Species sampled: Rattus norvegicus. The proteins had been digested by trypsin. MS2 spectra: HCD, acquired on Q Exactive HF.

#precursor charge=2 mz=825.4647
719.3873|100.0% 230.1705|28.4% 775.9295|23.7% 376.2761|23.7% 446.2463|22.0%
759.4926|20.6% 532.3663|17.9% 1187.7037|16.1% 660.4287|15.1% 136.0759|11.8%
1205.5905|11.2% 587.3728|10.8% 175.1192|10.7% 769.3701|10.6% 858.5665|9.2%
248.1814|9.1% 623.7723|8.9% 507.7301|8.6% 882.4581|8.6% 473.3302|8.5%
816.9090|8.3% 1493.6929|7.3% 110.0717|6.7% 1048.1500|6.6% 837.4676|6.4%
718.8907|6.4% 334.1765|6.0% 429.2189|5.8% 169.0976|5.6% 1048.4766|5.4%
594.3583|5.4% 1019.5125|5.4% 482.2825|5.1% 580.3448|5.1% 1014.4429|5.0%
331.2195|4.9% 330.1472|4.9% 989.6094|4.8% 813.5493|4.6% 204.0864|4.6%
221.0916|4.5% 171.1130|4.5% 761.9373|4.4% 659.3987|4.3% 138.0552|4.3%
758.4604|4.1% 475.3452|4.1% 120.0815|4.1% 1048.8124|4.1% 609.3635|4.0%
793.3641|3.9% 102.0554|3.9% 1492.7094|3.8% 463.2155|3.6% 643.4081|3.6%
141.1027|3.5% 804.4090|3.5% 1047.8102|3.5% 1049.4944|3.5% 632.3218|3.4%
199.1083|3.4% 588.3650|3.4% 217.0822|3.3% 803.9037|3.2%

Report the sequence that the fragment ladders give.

The precursor, m/z 825.4647 with charge state 2+, has neutral mass 1648.915 Da.

For the y series, read from the C-terminus and start from water plus a proton (19.018):
y1 376.2761: +357.2583 = K(+229.16)
y2 475.3452: +99.0691 = V
y3 532.3663: +57.0211 = G
y4 660.4287: +128.0624 = Q
y5 759.4926: +99.0639 = V
y6 858.5665: +99.0739 = V
y7 989.6094: +131.0429 = M
y9 1187.7037: +198.0943 = possibly P + T
The last y ion falls 462.22 short of MH+, which corresponds to a gap, left open

b ladder from the N-terminus, baseline proton = 1.007:
b2 221.0916: +220.0843 = possibly G + Y
b3 334.1765: +113.0849 = L/I
b4 463.2155: +129.0390 = E

That gives <gap 220.0843>LE<gap 198.0943>MVVQGVK[+229.1629]; these steps do not settle the rest. L stands for leucine or isoleucine, which have the same mass.

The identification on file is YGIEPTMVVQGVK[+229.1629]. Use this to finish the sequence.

220.0843 = YG (calculated 220.085)
198.0943 = PT (calculated 198.100)
Peptide mass: 1648.906 Da (calculated).

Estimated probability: 99%
Assignments: 230.17 [whole tag], 376.28 [y1], 759.49 [y5], 532.37 [y3], 1187.70 [y9], 660.43 [y4], 136.08 [Y immonium], 858.57 [y6], 334.18 [b3], 429.22 [int PTMV], 594.36 [y9++], 330.15 [int PTM], 989.61 [y7], 221.09 [b2], 475.35 [y2], 102.06 [E immonium], 463.22 [b4], 643.41 [y4-NH3]